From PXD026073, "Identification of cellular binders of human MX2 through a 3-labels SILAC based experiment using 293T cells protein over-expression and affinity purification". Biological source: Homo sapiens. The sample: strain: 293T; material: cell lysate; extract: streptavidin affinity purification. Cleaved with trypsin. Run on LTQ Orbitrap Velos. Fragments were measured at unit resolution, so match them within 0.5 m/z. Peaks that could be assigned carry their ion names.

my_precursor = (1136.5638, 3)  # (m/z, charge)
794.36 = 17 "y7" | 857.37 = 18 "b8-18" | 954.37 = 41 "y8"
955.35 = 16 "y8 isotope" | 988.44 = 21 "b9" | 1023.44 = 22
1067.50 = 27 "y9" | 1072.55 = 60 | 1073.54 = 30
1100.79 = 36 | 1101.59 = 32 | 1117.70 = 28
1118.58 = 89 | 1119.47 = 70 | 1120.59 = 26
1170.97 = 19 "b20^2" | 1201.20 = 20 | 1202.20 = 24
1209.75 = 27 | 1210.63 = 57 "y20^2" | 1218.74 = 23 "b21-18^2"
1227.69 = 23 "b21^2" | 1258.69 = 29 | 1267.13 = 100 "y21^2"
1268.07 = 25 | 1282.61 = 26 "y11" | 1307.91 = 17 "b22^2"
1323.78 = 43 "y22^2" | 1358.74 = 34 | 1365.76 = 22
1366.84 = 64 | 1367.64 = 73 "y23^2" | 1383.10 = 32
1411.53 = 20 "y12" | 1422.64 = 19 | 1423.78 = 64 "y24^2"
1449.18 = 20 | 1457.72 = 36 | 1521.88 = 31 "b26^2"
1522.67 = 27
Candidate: ELDGFLSILC[Carbamidomethyl]NNLHELQENTIC[Carbamidomethyl]SLVESQK[Label:2H(4)] (prob. 0.90)
Mods: carbamidomethylation on C10, carbamidomethylation on C22 and a SILAC label on K29
Chemical formula: C145H231[2H]4N39O51S2
Intensity explained: 45%
Backbone bonds with an ion: 11 of 28
Protein match: Kinesin-like protein KIF11 (KIF11, P52732)
Protein positions: 674-702
Organism: Homo sapiens